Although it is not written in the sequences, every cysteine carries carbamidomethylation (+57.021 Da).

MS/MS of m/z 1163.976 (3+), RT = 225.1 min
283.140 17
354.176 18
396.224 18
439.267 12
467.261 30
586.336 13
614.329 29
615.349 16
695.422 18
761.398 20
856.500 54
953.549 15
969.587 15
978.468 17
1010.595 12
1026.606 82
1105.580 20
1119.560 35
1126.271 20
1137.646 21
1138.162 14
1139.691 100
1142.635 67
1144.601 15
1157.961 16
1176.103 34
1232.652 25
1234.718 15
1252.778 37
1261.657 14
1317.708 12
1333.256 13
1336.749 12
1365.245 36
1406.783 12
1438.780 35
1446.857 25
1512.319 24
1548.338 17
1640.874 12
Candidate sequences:
- LPNAAFFGGM(ox)GHAALLGTTSLGHIIGIGAIQGLAAR	good
Theoretical neutral mass: 3488.8715 Da | Bonds covered: 15 of 35 | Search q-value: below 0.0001
Fragment annotation:
- PNA internal, 283.140
- PNAA internal, 354.176
- b4, 396.224
- a5, 439.267
- b5, 467.261
- a6, 586.336
- b6, 614.329
- y14 2+, 695.422
- b7, 761.398
- y9, 856.500
- y20 2+, 953.549
- y10, 969.587
- y11, 1026.606
- b23 2+, 1119.560
- y35 3+, 1126.271
- y12, 1139.691
- p-CH4SO 3+, 1142.635
- p-H2O 3+, 1157.961
- b24 2+, 1176.103
- b25 2+, 1232.652
- y26 2+, 1234.718
- y13, 1252.778
- b27 2+, 1317.708
- y29-CH4SO 2+, 1333.256
- y28 2+, 1336.749
- y29 2+, 1365.245
- y30-CH4SO 2+, 1406.783
- y30 2+, 1438.780
- y15, 1446.857
- y31 2+, 1512.319

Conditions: Experimental condition: organism: Synechococcus; treatment: cyanophage infection. enzyme=trypsin. The instrument was Q Exactive, and the fragmentation method was HCD.